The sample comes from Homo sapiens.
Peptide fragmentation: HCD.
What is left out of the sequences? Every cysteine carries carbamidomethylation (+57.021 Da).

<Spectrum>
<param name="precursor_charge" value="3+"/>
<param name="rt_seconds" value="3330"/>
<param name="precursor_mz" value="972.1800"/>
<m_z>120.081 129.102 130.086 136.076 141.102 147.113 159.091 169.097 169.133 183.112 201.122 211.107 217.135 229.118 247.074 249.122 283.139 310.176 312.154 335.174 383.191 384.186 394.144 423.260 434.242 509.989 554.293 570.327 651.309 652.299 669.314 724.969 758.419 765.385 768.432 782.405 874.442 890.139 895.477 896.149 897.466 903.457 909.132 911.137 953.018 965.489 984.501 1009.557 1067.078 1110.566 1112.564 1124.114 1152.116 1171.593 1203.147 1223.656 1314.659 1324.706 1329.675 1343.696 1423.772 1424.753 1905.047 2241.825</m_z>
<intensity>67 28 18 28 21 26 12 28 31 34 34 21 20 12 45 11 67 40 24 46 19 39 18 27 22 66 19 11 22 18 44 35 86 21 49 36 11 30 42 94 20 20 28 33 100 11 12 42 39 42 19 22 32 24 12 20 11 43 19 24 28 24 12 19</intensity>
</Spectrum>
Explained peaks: 129.102 -> y1-H2O+; 130.086 -> y1-NH3+; 141.102 -> internal PA-CO; 147.113 -> y1+; 169.097 -> internal PA; 201.122 -> a2+; 211.107 -> b2-H2O+; 229.118 -> b2+; 283.139 -> internal PAN; 312.154 -> internal PVD; 335.174 -> y3+; 383.191 -> internal PVDA; 384.186 -> internal PANT; 434.242 -> y4+; 554.293 -> internal PANTGL; 651.309 -> b7-H2O+; 652.299 -> b7-NH3+; 669.314 -> b7+; 758.419 -> y7+; 765.385 -> b8-NH3+; 782.405 -> b8+; 895.477 -> y8+; 896.149 -> y26+++; 953.018 -> y18++; 1009.557 -> y19++; 1067.078 -> y20++; 1110.566 -> y10+; 1152.116 -> y22++; 1223.656 -> y11+; 1324.706 -> y12+; 1343.696 -> y26++; 1423.772 -> y13+; 1905.047 -> y18+
Potential peptides:
1. (+42.01)-SVPANTGLDLPVDAVVTLSQHPNIVGMK | 0.99
Modified residues: acetylation on the N-terminus; Molecular formula: C128H212N34O41S; Theoretical neutral mass: 2913.5270 Da; Error: -3.0 ppm; Intensity explained: 59%; Bonds covered: 15 of 27; Neutral mass: 2913.518 Da